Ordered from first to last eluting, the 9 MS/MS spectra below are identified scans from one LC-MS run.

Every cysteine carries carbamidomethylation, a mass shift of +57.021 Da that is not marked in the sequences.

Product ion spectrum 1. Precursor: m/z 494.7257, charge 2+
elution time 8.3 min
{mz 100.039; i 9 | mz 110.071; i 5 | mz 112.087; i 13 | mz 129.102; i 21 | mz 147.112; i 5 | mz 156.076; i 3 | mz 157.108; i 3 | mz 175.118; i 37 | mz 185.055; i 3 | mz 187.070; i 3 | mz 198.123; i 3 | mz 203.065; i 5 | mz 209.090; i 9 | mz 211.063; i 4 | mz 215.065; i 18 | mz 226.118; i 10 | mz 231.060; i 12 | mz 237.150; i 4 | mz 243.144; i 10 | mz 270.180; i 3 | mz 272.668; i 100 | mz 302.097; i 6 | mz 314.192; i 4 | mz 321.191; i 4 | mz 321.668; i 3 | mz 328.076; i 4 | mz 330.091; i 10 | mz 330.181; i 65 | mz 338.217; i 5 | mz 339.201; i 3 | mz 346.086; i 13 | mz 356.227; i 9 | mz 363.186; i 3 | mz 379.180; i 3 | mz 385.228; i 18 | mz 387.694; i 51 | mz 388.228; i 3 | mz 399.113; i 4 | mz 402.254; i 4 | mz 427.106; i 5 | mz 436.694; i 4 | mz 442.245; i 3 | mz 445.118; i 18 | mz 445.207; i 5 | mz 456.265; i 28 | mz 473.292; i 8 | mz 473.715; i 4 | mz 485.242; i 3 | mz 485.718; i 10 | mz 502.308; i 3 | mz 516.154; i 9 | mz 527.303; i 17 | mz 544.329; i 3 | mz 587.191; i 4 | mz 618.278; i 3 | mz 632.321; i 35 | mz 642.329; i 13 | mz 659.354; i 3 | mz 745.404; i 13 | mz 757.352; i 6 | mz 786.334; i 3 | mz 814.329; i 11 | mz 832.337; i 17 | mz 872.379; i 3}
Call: (ac)-GDDDAAARR (99%)
Calculated mass: 987.4370 Da
Error: -0.1 ppm
Matched intensity: 74%
Observed mass: 987.437 Da
What each peak is:
ion	m/z
y1	175.118
y3	402.254
y4	473.292
y4++	237.150
y5	544.329
y5++	272.668
y6	659.354
y6++	330.181
y7++	387.694
y8++	445.207
b1	100.039
b2	215.065
b3	330.091
b4	445.118
b5	516.154
b6	587.191
b8	814.329
y1-H2O	157.108
y2-NH3	314.192
y3-NH3	385.228
y4-NH3	456.265
y5-NH3	527.303
y6-NH3	642.329
y6-NH3++	321.668
y7-NH3	757.352
y7-NH3++	379.180
y8-NH3	872.379
y8-NH3++	436.694
b4-H2O	427.106
a2	187.070
a3	302.097
a8	786.334
precursor-H2O++	485.718
int DD-CO	203.065
int DD	231.060
int DDD	346.086
imm. R-NH3	112.087

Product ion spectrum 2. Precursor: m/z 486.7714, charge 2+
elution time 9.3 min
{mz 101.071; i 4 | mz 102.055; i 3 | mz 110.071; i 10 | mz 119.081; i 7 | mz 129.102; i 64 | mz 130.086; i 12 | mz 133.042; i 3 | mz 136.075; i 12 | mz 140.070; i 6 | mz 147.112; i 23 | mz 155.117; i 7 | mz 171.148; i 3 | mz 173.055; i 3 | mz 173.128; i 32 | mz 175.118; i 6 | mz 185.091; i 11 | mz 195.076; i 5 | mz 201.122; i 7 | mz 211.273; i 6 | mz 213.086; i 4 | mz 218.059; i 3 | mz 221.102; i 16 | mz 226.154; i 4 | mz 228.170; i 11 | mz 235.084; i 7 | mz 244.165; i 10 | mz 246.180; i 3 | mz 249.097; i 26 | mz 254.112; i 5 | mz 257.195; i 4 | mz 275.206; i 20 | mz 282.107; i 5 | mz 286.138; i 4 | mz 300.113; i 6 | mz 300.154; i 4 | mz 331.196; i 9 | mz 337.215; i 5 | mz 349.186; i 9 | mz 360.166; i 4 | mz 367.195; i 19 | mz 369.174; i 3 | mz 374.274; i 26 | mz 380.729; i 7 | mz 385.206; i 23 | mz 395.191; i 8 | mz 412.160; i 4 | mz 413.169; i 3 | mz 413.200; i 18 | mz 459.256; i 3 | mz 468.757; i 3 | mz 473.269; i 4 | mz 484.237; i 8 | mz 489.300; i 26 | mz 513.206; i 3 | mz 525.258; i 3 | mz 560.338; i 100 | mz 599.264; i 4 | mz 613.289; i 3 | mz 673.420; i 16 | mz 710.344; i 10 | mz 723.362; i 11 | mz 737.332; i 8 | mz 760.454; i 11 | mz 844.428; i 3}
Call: (pyro)-QTSIADVKK (99%)
Calculated mass: 971.5288 Da
Error: -0.5 ppm
Matched intensity: 65%
Observed mass: 971.528 Da
What each peak is:
ion	m/z
y1	147.112
y2	275.206
y3	374.274
y4	489.300
y5	560.338
y6	673.420
y6++	337.215
y7	760.454
y7++	380.729
b2	213.086
b4	413.200
b5	484.237
b6	599.264
y1-H2O	129.102
y1-NH3	130.086
y2-H2O	257.195
b2-H2O	195.076
b3-H2O	282.107
b4-H2O	395.191
a2	185.091
a4	385.206
int SI-CO	173.128
int SI	201.122
int VK	228.170
int ADV	286.138
int IAD	300.154
imm. Q	101.071

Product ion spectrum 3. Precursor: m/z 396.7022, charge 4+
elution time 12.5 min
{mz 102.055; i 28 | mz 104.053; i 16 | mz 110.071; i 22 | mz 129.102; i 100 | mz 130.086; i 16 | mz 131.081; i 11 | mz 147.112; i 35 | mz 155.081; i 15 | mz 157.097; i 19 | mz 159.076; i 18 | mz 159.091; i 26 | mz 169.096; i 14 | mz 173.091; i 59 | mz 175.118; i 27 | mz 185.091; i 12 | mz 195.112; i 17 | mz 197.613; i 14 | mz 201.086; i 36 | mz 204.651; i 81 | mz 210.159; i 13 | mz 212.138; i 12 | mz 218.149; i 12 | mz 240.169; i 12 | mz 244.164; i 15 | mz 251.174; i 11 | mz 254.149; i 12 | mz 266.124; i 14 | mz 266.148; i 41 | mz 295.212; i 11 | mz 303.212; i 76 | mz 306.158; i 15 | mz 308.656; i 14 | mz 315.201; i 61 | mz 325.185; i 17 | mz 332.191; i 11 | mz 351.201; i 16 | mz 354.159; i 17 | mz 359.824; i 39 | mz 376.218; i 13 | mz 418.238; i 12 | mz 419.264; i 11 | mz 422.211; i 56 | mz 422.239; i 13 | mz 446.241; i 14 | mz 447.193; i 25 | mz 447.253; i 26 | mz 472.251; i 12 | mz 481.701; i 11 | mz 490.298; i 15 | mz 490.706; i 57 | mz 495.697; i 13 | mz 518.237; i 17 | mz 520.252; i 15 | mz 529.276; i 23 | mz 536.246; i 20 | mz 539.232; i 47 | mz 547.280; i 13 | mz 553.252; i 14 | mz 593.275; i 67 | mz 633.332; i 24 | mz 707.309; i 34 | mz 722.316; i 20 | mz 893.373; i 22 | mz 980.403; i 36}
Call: LKPPAPSGECEDKR (99%)
Calculated mass: 1582.7773 Da
Error: +1.5 ppm
Matched intensity: 32%
Observed mass: 1582.780 Da
What each peak is:
ion	m/z
y1	175.118
y2	303.212
y3	418.238
y4	547.280
y5	707.309
y5++	354.159
y7	893.373
y7++	447.193
y8	980.403
y8++	490.706
y9++	539.232
y9+++	359.824
y8-H2O++	481.701
b4-NH3	419.264
b5-NH3	490.298
int PPA	266.148
imm. E	102.055

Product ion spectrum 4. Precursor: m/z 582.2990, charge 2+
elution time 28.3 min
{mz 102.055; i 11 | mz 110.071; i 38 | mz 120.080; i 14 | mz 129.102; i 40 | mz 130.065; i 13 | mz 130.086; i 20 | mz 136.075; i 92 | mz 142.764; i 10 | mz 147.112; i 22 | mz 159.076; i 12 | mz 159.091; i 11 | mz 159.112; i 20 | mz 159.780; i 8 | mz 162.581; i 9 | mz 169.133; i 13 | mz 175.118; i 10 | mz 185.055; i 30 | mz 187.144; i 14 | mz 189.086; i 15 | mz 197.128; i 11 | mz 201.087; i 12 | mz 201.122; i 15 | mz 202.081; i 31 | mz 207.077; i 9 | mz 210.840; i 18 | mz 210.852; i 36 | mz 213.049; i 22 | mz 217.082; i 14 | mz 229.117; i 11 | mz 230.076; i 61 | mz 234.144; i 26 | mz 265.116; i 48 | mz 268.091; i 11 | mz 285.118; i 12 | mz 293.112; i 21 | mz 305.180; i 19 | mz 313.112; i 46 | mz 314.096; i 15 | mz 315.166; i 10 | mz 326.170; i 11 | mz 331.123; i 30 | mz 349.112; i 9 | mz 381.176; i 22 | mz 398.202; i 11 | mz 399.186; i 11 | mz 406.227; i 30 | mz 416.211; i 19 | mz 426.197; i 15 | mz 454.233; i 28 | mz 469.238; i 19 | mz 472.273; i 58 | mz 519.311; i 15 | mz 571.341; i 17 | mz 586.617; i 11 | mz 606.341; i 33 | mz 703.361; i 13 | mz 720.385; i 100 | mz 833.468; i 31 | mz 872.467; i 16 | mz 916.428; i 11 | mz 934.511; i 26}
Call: DNTINSLTASK (99%)
Calculated mass: 1162.5830 Da
Error: +0.4 ppm
Matched intensity: 47%
Observed mass: 1162.583 Da
What each peak is:
ion	m/z
y1	147.112
y2	234.144
y3	305.180
y4	406.227
y5	519.311
y6	606.341
y7	720.385
y8	833.468
y9	934.511
b2	230.076
b3	331.123
y1-H2O	129.102
y1-NH3	130.086
y7-NH3	703.361
b2-NH3	213.049
b3-H2O	313.112
b3-NH3	314.096
b4-H2O	426.197
a2	202.081
int AS	159.076
int SL	201.122
int INS	315.166
int TINS	416.211

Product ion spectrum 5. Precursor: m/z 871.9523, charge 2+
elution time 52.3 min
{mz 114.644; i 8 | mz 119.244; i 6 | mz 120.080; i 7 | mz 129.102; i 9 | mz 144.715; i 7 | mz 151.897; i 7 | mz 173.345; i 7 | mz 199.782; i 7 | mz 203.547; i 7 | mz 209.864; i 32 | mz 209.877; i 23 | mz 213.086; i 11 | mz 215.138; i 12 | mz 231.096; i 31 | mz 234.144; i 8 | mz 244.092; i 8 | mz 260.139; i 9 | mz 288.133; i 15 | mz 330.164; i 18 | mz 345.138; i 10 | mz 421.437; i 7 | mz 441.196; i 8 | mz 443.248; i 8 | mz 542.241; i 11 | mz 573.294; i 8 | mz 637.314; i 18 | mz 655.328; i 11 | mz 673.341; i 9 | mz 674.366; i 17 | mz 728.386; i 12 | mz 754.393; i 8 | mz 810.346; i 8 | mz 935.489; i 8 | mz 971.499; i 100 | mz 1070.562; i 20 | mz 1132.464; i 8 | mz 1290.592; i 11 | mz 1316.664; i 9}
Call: TEVETLVPEAPEITSK (90%)
Calculated mass: 1741.8986 Da
Error: -4.9 ppm
Matched intensity: 59%
Observed mass: 1741.890 Da
What each peak is:
ion	m/z
y2	234.144
y6	674.366
y9	971.499
y10	1070.562
b2	231.096
b3	330.164
b6	673.341
y1-H2O	129.102
y7-NH3	728.386
b2-H2O	213.086
b4-H2O	441.196
b5-H2O	542.241
b6-H2O	655.328
b7-H2O	754.393
int TL	215.138
int VETL	443.248
int PEAPEI	637.314

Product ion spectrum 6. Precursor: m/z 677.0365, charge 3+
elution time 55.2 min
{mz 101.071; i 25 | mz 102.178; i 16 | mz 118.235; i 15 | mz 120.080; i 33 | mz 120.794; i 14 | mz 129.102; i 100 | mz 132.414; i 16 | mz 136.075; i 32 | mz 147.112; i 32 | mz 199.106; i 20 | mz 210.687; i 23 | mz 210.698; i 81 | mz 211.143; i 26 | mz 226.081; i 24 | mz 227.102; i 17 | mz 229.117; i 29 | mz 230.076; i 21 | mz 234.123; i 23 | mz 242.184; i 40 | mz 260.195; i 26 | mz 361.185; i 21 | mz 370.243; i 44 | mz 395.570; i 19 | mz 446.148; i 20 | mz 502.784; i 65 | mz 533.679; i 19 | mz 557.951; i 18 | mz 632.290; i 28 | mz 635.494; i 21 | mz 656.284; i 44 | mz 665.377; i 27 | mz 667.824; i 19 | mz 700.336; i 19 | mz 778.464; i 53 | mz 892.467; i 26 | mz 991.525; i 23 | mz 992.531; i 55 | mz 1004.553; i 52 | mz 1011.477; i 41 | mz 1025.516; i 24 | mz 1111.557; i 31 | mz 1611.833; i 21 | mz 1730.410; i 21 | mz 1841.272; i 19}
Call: LKQPLSENDPELYEILK (90%)
Calculated mass: 2028.0779 Da
Error: +4.8 ppm
Matched intensity: 46%
Observed mass: 2028.088 Da
What each peak is:
ion	m/z
y1	147.112
y2	260.195
y5	665.377
y6	778.464
y8	1004.553
y8++	502.784
b2	242.184
b3	370.243
b9	1025.516
y1-H2O	129.102
int SEND	446.148
int PELYE	632.290
int PLSEND	656.284
imm. Q	101.071
imm. Y	136.075

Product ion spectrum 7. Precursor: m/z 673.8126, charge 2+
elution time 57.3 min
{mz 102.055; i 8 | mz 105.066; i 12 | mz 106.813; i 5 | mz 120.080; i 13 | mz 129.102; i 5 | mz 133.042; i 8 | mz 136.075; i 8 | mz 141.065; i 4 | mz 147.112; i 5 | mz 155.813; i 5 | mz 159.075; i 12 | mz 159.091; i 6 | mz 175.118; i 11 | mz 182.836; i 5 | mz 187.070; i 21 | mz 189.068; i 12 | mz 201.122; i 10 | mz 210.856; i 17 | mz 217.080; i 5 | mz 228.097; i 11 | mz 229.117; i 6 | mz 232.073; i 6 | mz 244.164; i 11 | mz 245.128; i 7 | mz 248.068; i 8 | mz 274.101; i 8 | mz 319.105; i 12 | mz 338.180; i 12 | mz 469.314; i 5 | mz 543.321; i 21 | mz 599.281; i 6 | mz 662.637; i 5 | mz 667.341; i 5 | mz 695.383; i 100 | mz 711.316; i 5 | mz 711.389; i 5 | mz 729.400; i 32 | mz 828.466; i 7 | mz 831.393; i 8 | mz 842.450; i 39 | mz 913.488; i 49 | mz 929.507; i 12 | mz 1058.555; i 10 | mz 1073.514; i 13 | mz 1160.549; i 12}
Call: GESCAFPFIYR (99%)
Calculated mass: 1345.6125 Da
Error: -1.4 ppm
Matched intensity: 60%
Observed mass: 1345.611 Da
What each peak is:
ion	m/z
y1	175.118
y2	338.180
y5	695.383
y6	842.450
y7	913.488
y8	1073.514
y9	1160.549
b2	187.070
b3	274.101
a2	159.075
int ES	217.080
int CA	232.073
int FP	245.128
int SC	248.068
int SCA	319.105
imm. E	102.055
imm. F	120.080
imm. C(cam)	133.042
imm. Y	136.075

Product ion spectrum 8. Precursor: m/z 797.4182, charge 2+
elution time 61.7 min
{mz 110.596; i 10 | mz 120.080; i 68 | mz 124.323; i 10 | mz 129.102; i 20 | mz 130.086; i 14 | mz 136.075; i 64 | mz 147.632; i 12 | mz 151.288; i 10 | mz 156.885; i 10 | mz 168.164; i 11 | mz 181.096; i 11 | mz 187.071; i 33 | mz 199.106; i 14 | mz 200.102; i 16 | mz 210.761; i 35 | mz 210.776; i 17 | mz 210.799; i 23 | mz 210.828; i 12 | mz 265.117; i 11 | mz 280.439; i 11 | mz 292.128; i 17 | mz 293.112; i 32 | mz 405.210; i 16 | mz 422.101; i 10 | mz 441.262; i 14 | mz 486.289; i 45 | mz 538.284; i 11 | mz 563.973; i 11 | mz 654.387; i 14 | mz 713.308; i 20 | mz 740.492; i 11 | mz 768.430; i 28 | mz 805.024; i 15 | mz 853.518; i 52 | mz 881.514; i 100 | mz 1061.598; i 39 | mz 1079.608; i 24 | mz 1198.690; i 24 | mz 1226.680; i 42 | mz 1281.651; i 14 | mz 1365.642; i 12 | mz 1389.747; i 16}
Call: RVILGDNLPTFYEG (90%)
Calculated mass: 1592.8199 Da
Error: +1.2 ppm
Matched intensity: 62%
Observed mass: 1592.822 Da
What each peak is:
ion	m/z
y6	713.308
b6	654.387
b7	768.430
b8	881.514
b8++	441.262
b10	1079.608
b11	1226.680
b12	1389.747
y2-H2O	187.071
b10-H2O	1061.598
a8	853.518
a11	1198.690
int PT-H2O	181.096
int PT	199.106
int YE-CO	265.117
int YE	293.112
imm. F	120.080
imm. Y	136.075

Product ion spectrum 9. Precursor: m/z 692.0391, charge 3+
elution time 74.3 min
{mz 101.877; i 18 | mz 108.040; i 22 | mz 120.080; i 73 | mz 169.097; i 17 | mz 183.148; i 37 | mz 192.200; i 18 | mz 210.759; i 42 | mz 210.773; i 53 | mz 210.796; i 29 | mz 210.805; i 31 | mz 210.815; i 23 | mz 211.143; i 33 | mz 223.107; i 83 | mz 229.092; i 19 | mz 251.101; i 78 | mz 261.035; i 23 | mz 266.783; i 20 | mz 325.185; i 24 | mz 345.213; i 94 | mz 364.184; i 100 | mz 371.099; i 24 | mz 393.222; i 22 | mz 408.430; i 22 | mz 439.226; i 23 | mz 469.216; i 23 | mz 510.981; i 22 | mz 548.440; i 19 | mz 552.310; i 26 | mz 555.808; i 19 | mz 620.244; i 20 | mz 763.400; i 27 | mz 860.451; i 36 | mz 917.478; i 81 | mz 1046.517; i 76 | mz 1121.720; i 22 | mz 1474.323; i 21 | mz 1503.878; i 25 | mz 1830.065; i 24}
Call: SYLLPINNLEGPQLEFAR (90%)
Calculated mass: 2073.0895 Da
Error: +2.9 ppm
Matched intensity: 54%
Observed mass: 2073.095 Da
What each peak is:
ion	m/z
y3	393.222
y6	763.400
y7	860.451
y8	917.478
y9	1046.517
b2	251.101
b3	364.184
a2	223.107
int LP-CO	183.148
int LP	211.143
int NN	229.092
int PIN	325.185
int PINN	439.226
int PINNL	552.310
imm. F	120.080

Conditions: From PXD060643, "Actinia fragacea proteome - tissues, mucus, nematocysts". Organism of origin: Actinia fragacea. Sample conditions: extract: SDT buffer protein extract, trypsin digest. Digestion of the proteins employed trypsin. Instrument of acquisition: Q Exactive HF.